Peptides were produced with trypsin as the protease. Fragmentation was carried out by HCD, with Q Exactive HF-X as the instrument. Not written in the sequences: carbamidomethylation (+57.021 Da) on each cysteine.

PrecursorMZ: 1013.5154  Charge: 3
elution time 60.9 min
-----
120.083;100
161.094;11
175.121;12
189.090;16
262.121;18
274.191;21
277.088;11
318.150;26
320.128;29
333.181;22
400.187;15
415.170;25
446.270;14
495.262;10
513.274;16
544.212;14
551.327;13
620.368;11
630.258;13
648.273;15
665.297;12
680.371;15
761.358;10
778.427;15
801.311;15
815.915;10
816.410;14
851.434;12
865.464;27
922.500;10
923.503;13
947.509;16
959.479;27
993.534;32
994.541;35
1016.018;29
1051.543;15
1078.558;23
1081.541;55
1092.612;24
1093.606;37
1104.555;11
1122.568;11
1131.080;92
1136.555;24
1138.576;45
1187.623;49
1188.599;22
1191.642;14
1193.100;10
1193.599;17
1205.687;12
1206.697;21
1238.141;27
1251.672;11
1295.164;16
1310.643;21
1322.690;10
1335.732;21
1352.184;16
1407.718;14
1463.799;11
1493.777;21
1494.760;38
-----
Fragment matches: Imm-F = 120.08 | a2 = 161.09 | y1 = 175.12 | b2 = 189.09 | internal-FN = 262.12 | b3-H2O = 318.15 | b6-NH3 = 648.27 | b6 = 665.30 | b7-NH3 = 761.36 | y8 = 778.43 | y16++ = 815.92 | y16++ 13C = 816.41 | y17++ = 851.43 | y9 = 865.46 | y19++ = 959.48 | y20++ = 1016.02 | y10 = 1051.54 | y21++ = 1081.54 | b10-NH3 = 1104.56 | y22-NH3++ = 1122.57 | y22++ = 1131.08 | y11 = 1138.58 | y23++ = 1187.62 | y24++ = 1238.14 | y12 = 1251.67 | y25++ = 1295.16 | y13 = 1322.69 | y26++ = 1352.18 | y15 = 1493.78
Peptide: STFNNTIVMITDAHGNAISWSSAGALGFR (firm, 99%)
Theoretical neutral mass: 3037.4716 Da
Precursor error: +17.4 ppm
Matched intensity: 53%
Cleavages seen: 19 of 28
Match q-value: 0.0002
From protein: Small ribosomal subunit protein uS11 (rpsK, A0AAW9K0P6)
Observed mass: 3037.524 Da
Likely interfering peptide: TASGTISSEIMEATTVIGEK (2+), giving y3 = 333.18 | y4 = 446.27 | y10 = 1078.56 | y11 = 1191.64 | y13 = 1407.72 | y14 = 1494.76